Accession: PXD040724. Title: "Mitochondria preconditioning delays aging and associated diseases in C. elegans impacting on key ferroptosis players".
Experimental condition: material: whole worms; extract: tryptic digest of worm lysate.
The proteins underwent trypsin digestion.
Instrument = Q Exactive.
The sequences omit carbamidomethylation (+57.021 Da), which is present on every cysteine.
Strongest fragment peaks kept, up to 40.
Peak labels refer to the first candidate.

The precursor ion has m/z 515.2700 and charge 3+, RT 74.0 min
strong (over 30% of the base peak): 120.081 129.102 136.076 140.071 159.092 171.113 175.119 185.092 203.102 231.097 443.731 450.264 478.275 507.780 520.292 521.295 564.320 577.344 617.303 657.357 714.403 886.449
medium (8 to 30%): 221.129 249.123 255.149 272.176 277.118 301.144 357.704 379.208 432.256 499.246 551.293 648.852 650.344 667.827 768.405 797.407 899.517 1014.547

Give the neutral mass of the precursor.
1542.788 Da. Working: subtract the proton mass 1.00728 from the m/z, then multiply by 3.

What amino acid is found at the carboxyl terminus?
R (arginine).

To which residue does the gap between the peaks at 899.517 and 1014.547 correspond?
The interval measures 115.030 and matches aspartate (D), residue mass 115.027.

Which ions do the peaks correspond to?
m/z 175.119: y(1) +R
m/z 379.208: y(3) +FG
m/z 478.275: y(4) +V
m/z 577.344: y(5) +V
m/z 714.403: y(6) +H
m/z 357.704: y(6)^2
m/z 899.517: y(8) +GK
m/z 450.264: y(8)^2
m/z 1014.547: y(9) +D
m/z 507.780: y(9)^2
m/z 564.320: y(10)^2 +L
m/z 657.357: y(11)^2 +W
m/z 231.097: b(2) +TE
m/z 648.852: y(11)-NH3^2
m/z 203.102: a(2)
m/z 120.081: imm(F)
m/z 159.092: imm(W)

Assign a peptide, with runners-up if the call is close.
1) TEWLDGKHVVFGR, confident

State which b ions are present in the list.
b2.

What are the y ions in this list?
y1, y3, y4, y5, y6, y8, y9, y10 and y11.

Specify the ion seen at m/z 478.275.
Peak at m/z 478.275, assigned y(4): the last 4 residues (VFGR), charge 1+.